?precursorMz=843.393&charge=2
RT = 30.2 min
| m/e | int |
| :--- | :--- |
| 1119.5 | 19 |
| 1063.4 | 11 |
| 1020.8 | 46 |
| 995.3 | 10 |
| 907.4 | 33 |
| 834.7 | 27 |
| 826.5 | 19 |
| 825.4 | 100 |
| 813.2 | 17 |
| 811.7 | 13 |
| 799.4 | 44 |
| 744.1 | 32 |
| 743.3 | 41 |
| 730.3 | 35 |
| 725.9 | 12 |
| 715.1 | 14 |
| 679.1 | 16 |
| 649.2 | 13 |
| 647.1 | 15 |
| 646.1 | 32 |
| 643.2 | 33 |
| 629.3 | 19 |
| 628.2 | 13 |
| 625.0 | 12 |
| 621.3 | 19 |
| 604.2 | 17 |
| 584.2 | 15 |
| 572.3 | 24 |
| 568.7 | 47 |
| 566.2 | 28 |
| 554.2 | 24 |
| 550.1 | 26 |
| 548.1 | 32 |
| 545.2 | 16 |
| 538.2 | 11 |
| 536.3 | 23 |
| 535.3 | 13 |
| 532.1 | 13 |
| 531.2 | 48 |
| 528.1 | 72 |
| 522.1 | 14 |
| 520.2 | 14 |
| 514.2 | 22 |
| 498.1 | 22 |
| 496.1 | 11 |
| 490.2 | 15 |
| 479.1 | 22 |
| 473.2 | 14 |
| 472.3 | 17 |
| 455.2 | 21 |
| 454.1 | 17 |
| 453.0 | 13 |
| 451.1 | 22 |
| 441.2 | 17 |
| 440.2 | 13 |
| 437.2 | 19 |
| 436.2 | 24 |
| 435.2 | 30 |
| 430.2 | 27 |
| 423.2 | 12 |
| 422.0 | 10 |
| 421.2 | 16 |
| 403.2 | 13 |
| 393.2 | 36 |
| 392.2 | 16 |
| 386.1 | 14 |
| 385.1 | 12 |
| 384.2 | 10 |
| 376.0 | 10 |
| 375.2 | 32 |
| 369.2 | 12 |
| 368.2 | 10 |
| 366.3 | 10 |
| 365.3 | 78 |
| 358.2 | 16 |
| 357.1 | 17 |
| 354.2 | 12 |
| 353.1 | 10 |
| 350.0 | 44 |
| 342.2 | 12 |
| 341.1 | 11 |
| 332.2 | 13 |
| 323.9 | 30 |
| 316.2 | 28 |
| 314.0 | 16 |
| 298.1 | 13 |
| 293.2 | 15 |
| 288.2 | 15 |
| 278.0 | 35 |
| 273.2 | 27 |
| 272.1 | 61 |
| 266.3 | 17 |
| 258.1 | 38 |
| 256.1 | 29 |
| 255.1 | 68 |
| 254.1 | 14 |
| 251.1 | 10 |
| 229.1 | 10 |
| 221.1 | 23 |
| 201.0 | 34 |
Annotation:
201.0 → b2
258.1 → b3
357.1 → y3-H2O
375.2 → y3
376.0 → y3 iso1
393.2 → a4
403.2 → b4-H2O
421.2 → b4
514.2 → y4-NH3
531.2 → y4
550.1 → b5
568.7 → y9++
629.3 → y5-NH3
646.1 → y5
647.1 → y5 iso1
649.2 → b6
743.3 → y12++ or y6-H2O
907.4 → b8-H2O or y7-NH3
1119.5 → y9-NH3
Candidate peptides:
#1 AEGYEVLYDDRAER	very strong, 99%
Source protein: Proline--tRNA ligase (proS, O31755) | Protein's organism: Bacillus subtilis | Observed mass: 1684.771 Da

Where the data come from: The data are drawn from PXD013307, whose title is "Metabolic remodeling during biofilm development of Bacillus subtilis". The sample was taken from Bacillus subtilis subsp. subtilis NCIB 3610 = ATCC 6051 = DSM 10. Conditions of this sample: strain: NCIB 3610; material: pellicle biofilm cells; time: 28 h. Cleaved with trypsin. Ions fragmented via HCD. Fragment m/z values are accurate only to about 0.5.